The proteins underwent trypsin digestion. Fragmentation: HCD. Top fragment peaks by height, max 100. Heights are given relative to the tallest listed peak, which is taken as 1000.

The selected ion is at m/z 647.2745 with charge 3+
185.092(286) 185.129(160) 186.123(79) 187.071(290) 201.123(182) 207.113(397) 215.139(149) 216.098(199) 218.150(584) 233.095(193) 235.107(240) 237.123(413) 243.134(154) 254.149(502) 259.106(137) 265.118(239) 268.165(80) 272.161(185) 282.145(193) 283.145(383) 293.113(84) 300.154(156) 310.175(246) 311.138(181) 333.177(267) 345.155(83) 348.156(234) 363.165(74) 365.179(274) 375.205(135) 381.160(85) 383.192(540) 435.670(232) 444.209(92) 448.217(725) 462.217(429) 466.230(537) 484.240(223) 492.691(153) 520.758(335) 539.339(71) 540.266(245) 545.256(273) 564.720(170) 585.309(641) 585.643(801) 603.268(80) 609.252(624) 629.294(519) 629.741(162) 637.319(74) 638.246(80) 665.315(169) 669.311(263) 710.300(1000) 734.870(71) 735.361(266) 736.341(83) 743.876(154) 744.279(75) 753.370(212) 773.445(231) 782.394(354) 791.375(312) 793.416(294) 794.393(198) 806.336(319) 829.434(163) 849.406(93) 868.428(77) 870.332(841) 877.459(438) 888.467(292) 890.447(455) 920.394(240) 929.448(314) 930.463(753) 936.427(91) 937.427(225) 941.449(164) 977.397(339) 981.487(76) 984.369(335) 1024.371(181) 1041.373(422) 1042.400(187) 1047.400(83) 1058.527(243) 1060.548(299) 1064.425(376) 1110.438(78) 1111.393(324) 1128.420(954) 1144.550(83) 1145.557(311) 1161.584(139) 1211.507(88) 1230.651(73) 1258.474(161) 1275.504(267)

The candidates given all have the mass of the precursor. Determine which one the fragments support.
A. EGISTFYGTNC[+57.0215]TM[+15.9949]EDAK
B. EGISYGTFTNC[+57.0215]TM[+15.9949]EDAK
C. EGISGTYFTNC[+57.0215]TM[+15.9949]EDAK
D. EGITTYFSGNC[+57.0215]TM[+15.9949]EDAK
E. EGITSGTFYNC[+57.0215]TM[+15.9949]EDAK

D; EGITTYFSGNC[+57.0215]TM[+15.9949]EDAK. The matched b and y ions number 11 for A, 11 for B, 13 for C, 16 for D and 12 for E.

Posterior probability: 0.99
Fragment assignments: 187.07 -> b2; 201.12 -> y2-17; 218.15 -> y2; 272.16 -> a3; 282.15 -> b3-18; 300.15 -> b3; 333.18 -> y3; 383.19 -> b4-18; 435.67 -> y7^2; 444.21 -> y4-18; 462.22 -> y4; 484.24 -> b5-18; 492.69 -> y8^2; 545.26 -> y5-64; 564.72 -> y10^2; 609.25 -> y5; 629.74 -> y11-17^2; 637.32 -> a6; 638.25 -> y11^2; 665.32 -> b6; 710.30 -> y6; 806.34 -> y7-64; 870.33 -> y7; 977.40 -> y9-64; 984.37 -> y8; 1024.37 -> y9-17; 1064.43 -> y10-64; 1111.39 -> y10-17; 1128.42 -> y10; 1258.47 -> y11-17; 1275.50 -> y11